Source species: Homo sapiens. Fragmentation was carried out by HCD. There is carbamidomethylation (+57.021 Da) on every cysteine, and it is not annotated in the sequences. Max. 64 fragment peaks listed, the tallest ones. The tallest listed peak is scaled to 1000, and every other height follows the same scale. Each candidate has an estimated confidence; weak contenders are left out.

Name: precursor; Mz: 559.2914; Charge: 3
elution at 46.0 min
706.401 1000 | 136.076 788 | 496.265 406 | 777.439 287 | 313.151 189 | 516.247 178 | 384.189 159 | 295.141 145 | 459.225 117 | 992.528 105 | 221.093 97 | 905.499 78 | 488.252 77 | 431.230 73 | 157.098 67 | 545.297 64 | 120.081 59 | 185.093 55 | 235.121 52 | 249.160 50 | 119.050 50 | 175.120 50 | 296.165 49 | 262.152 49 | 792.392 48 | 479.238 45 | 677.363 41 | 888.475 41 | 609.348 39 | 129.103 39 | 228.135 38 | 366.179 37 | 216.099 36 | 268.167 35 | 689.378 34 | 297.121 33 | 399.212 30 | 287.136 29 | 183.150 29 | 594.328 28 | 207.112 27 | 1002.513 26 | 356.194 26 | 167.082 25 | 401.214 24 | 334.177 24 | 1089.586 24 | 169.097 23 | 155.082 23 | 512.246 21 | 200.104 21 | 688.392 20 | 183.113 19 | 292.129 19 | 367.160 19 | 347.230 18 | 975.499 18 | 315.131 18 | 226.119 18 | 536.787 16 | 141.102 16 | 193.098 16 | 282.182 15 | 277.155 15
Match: (-17.03)-QALYGAPSQAPLPHSR
Assignment confidence: firm
Other possibilities: none found
Calculated mass: 1674.8478 Da; Intensity explained: 89%; From protein: Coiled-coil domain-containing protein 120 (CCDC120, Q96HB5); Location: 599-614; Measured neutral mass: 1674.852 Da
Fragment ions:
175.120 y(1)
262.152 y(2)
399.212 y(3)
496.265 y(4)
609.348 y(5)
706.401 y(6)
777.439 y(7)
905.499 y(8)
992.528 y(9)
1089.586 y(10)
545.297 y(10)²⁺
296.165 b(3)
459.225 b(4)
516.247 b(5)
479.238 y(4)-NH3
688.392 y(6)-H2O
689.378 y(6)-NH3
888.475 y(8)-NH3
975.499 y(9)-NH3
488.252 y(9)-NH3²⁺
536.787 y(10)-NH3²⁺
155.082 a(2)
268.167 a(3)
431.230 a(4)
141.102 internal AP-CO
157.098 internal PS-CO
167.082 internal PS-H2O
169.097 internal AP
185.093 internal PS
193.098 internal YG-CO
200.104 internal QA
216.099 internal SQ
221.093 internal YG
226.119 internal GAP
235.121 internal PH
249.160 internal LY-CO
277.155 internal LY
282.182 internal APL
287.136 internal SQA
292.129 internal YGA
295.141 internal PSQ-H2O
313.151 internal PSQ
334.177 internal LYG
384.189 internal APSQ
594.328 internal PSQAPL
136.076 Y immonium